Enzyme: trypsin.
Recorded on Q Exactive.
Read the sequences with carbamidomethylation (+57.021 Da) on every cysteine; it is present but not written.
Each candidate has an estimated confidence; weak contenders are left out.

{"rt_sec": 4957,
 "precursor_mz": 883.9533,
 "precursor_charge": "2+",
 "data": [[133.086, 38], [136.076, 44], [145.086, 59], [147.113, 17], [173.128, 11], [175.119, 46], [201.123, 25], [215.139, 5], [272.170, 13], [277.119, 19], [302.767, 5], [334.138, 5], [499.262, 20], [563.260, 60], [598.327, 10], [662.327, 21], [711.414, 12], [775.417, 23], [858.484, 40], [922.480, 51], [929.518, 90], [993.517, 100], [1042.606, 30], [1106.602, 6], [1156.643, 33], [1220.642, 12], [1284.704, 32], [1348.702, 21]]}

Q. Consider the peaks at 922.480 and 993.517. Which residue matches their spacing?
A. It works out to 71.037, which fits alanine (A) (residue mass 71.037).

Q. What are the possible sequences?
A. AAFEGANIAFLVGSM[+15.9949]PR - confident, 99%

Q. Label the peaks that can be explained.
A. 993.517 = y9, 929.518 = y9-CH4SO, 563.260 = y5, 922.480 = y8, 175.119 = y1, 858.484 = y8-CH4SO, 1156.643 = y11-CH4SO, 1284.704 = y13-CH4SO, 1042.606 = y10-CH4SO, 775.417 = y7, 662.327 = y6, 499.262 = y5-CH4SO, 277.119 = int FE, 272.170 = y2, 1220.642 = y11, 711.414 = y7-CH4SO, 598.327 = y6-CH4SO, 1106.602 = y10, 334.138 = int FEG

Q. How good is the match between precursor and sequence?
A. The calculated value is m/z 883.9483, and the resulting error is +5.6 ppm.

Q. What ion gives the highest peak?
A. It is y9 at m/z 993.517: the last 9 residues (AFLVGSMPR), charge 1+.

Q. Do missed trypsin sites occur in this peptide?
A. Missed cleavages: none.

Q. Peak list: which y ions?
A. y1, y2, y5, y6, y7, y8, y9, y10 and y11.